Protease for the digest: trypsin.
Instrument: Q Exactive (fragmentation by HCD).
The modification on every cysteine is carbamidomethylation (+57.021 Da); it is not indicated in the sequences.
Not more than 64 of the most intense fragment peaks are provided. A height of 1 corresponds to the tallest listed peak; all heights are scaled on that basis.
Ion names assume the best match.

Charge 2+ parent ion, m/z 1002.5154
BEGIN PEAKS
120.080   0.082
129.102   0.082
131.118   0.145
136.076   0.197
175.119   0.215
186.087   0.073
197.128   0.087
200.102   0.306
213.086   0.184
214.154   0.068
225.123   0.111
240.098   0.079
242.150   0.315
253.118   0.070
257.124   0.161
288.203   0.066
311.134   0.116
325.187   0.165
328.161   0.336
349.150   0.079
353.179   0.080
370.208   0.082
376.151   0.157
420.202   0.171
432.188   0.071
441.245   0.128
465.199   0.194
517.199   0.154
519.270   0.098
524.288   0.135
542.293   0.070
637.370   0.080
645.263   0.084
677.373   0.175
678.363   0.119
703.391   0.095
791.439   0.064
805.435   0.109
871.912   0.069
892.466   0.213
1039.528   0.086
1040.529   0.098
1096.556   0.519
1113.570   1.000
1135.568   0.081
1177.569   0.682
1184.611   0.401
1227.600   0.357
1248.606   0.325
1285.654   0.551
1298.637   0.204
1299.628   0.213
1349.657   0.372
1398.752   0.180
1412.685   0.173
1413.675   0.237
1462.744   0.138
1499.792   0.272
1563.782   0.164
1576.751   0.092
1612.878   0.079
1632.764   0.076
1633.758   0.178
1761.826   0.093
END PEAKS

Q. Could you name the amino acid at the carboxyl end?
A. Residue: arginine (R).

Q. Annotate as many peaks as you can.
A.
175.119 → y1+
200.102 → b2+
311.134 → b3-NH3+
328.161 → b3+
370.208 → int QQL
420.202 → y4+
441.245 → b4+
519.270 → y5+
524.288 → b5-H2O+
542.293 → b5+
637.370 → b6-H2O+
703.391 → y7+
1113.570 → y11-CH4SO+
1177.569 → y11+
1184.611 → y12-CH4SO+
1248.606 → y12+
1285.654 → y13-CH4SO+
1349.657 → y13+
1462.744 → y14+
1499.792 → y15-CH4SO+
1563.782 → y15+
1612.878 → y16-CH4SO+

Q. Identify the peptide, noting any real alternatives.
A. AQQLTLTAPEM(ox)TALVGGMR
Probability: 99%

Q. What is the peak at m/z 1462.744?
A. That peak, m/z 1462.744, is y14+: the last 14 residues (LTAPEMTALVGGMR), charge 1+.

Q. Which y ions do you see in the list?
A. y1, y4, y5, y7, y11, y12, y13, y14 and y15.

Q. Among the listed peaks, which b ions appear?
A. b2, b3, b4 and b5.